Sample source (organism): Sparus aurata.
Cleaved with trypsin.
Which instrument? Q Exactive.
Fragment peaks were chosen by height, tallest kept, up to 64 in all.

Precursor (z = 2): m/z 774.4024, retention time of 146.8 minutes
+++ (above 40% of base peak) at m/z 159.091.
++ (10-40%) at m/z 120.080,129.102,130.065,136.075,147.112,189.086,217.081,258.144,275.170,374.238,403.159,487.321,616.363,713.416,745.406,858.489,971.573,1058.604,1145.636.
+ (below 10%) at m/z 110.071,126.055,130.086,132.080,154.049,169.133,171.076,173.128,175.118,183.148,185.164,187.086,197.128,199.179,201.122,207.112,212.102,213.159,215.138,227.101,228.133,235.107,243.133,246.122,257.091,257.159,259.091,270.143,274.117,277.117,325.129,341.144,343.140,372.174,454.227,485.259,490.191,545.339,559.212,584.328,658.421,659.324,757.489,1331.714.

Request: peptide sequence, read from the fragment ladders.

Given a precursor m/z of 774.4024 and a charge of 2+, the neutral mass equals 1546.790 Da.

y ions, from the C-terminus, starting at water plus a proton (19.018):
y1 147.112: +128.094 = K
y2 275.170: +128.058 = Q
y3 374.238: +99.068 = V
y4 487.321: +113.083 = L/I
y5 616.363: +129.042 = E
y6 745.406: +129.043 = E
y7 858.489: +113.083 = L/I
y8 971.573: +113.084 = L/I
y9 1058.604: +87.031 = S
y10 1145.636: +87.032 = S
y11 1331.714: +186.078 = W
MH+ - last y ion: 216.08 = a gap that may be D + T, or E + S (this step gives no order)

The b series is read from the N-terminus and starts from a proton (1.007):
b2 217.081: +216.074 = a gap that may be D + T, or E + S (this step gives no order)
b3 403.159: +186.078 = W
b4 490.191: +87.032 = S

What the steps support is <gap 216.074>WSSLLEELVQK; they leave the rest open. L is written for L/I.

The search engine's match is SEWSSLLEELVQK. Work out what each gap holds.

Gap 216.074 -> SE (216.075)
Its calculated mass is 1546.788 Da, and the precursor gives 1546.790.

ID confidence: very high
Peaks accounted for:
* 129.102 = y1-H2O
* 130.086 = y1-NH3
* 147.112 = y1
* 159.091 = immonium W
* 173.128 = internal SL-CO
* 185.164 = internal LV-CO
* 189.086 = a2
* 201.122 = internal SL
* 213.159 = internal LV
* 215.138 = internal LE-CO
* 217.081 = b2
* 228.133 = internal VQ
* 243.133 = internal LE
* 246.122 = internal WS-CO
* 257.159 = y2-H2O
* 258.144 = y2-NH3
* 259.091 = internal EE
* 274.117 = internal WS
* 275.170 = y2
* 372.174 = internal LEE
* 374.238 = y3
* 403.159 = b3
* 485.259 = internal LLEE
* 487.321 = y4
* 490.191 = b4
* 559.212 = b5-H2O
* 616.363 = y5
* 745.406 = y6
* 858.489 = y7
* 971.573 = y8
* 1058.604 = y9
* 1145.636 = y10
* 1331.714 = y11